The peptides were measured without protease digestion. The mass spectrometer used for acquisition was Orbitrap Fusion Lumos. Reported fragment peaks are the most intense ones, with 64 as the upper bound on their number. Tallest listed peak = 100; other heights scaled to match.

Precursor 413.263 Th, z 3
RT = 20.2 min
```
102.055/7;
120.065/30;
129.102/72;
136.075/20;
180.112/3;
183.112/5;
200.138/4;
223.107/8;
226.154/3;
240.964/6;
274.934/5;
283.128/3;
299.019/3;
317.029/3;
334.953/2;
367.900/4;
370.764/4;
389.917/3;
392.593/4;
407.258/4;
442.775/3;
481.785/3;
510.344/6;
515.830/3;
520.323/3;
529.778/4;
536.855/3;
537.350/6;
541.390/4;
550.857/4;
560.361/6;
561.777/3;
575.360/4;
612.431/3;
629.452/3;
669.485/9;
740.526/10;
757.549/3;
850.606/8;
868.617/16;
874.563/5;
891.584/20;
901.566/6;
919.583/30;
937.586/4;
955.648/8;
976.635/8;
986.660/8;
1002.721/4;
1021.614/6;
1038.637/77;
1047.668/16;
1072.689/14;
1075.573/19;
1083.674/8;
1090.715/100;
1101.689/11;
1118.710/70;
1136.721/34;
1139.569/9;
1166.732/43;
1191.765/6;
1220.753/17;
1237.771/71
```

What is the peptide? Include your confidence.
AKKRKKKSYT
Conf.: 99%
Lower-ranked matches: n/a

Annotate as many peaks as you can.
102.06 -> y1-H2O, 120.07 -> y1, 136.08 -> Y immonium, 183.11 -> b2-NH3, 200.14 -> b2, 283.13 -> y2, 370.76 -> b6(2+), 407.26 -> prec-H2O(3+), 541.39 -> internal KKRK, 550.86 -> b9-H2O(2+), 575.36 -> y9-NH3(2+), 612.43 -> b5, 740.53 -> b6, 850.61 -> b7-H2O, 868.62 -> b7, 955.65 -> b8, 1021.61 -> y8-NH3, 1038.64 -> y8, 1090.72 -> a9, 1101.69 -> b9-NH3, 1118.71 -> b9, 1166.73 -> y9, 1237.77 -> prec

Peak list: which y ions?
y1, y2, y8 and y9.